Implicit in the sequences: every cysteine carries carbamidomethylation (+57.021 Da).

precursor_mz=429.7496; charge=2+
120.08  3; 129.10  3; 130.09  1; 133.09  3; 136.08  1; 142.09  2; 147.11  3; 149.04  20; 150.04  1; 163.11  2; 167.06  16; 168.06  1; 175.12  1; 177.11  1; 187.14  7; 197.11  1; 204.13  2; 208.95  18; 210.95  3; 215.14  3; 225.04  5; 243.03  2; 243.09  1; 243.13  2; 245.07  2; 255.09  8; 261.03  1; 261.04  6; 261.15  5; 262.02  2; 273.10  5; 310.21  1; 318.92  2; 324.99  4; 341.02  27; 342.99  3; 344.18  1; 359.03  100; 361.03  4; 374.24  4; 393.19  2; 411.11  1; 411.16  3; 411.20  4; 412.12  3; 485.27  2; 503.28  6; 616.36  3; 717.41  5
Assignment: (ac)-VTLELGGK
Est. probability: 40%
Next best: -
Neutral mass: 857.485 Da
Annotated peaks: 503.28: y5 | 717.41: y7 | 261.15: y3 | 374.24: y4 | 129.10: y1-H2O | 215.14: a2 | 616.36: y6 | 147.11: y1 | 142.09: b1 | 243.13: b2 | 204.13: y2 | 130.09: y1-NH3

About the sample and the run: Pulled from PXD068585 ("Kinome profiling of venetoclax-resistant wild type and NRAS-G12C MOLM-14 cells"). Species sampled: Homo sapiens. Sample conditions: strain: MOLM-14; material: cells; genotype: NRAS G12C; extract: multiplexed kinase inhibitor bead enrichment. Digestion was done with trypsin. Instrument and fragmentation method: Q Exactive HF, HCD.